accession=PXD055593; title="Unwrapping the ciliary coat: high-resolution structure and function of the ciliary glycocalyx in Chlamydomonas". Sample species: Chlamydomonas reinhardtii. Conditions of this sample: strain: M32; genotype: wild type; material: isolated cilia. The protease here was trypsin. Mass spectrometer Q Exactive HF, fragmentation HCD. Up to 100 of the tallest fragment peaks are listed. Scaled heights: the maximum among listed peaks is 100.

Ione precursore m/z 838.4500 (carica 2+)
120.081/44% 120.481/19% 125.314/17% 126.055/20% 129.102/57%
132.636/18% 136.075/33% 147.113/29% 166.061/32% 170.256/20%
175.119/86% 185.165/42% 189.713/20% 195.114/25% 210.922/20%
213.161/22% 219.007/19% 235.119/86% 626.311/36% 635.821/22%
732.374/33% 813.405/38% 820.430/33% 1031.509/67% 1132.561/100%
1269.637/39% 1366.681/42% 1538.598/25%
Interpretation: VLPPHTAFTATTTYR (0.99)
Molecular formula: C77H118N20O22
Error: +7.4 ppm
Intensity explained: 66%
Bond coverage: 7 of 14
Protein match: Flagellar associated protein (CHLRE_03g199500v5, A0A2K3DZI2)
Location: 98-112
Neutral mass: 1674.885 Da
Order not shown by the fragments: V1-L2, A7-F8, T9-Y14
Assigned peaks: 120.081 imm(F) | 136.075 imm(Y) | 175.119 y1 | 185.165 a2 | 195.114 int(PP) | 213.161 b2 | 235.119 int(PH) | 626.311 y11-H2O 2+ | 732.374 y13 2+ | 813.405 y7 | 1031.509 y9 | 1132.561 y10 | 1269.637 y11 | 1366.681 y12